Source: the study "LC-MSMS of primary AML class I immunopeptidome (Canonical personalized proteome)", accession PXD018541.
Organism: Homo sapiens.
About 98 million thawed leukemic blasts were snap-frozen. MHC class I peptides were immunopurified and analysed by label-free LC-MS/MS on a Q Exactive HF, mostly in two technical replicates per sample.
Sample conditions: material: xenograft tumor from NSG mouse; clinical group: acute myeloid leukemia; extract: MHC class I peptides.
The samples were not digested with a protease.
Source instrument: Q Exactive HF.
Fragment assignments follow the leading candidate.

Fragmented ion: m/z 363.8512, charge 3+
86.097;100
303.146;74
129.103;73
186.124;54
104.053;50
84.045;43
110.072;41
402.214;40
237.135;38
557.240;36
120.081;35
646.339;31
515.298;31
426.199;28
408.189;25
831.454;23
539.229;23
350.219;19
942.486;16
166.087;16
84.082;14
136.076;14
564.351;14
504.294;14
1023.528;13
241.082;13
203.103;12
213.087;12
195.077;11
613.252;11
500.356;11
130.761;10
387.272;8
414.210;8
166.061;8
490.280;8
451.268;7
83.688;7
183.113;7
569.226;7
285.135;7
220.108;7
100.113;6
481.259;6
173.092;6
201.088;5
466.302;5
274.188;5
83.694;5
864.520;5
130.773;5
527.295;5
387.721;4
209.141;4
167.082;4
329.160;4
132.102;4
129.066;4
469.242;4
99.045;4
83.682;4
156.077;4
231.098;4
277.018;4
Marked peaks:
84.045 → imm(E-H2O)
84.082 → imm(K-NH3)
86.097 → imm(L/I)
104.053 → imm(M)
110.072 → imm(H)
120.081 → imm(F)
166.087 → y1
186.124 → GK internal
209.141 → VH-CO internal
231.098 → a2
237.135 → VH internal
241.082 → b2-H2O
285.135 → y2-H2O
303.146 → y2
350.219 → LVH internal
387.721 → y6^2+
402.214 → y3
426.199 → b4-H2O
481.259 → MLVH internal
515.298 → y4
557.240 → b5-H2O
646.339 → y5
831.454 → y7
942.486 → y8-H2O
Best candidate: EEGKMLVHF
Posterior probability: 99%
Alternatives: none close
Explained intensity: 65% | Protein: PHD finger protein 20-like protein 1 (PHF20L1, A8MW92) | Location: 39-47 | Precursor neutral mass: 1088.532 Da | Order taken from the database: none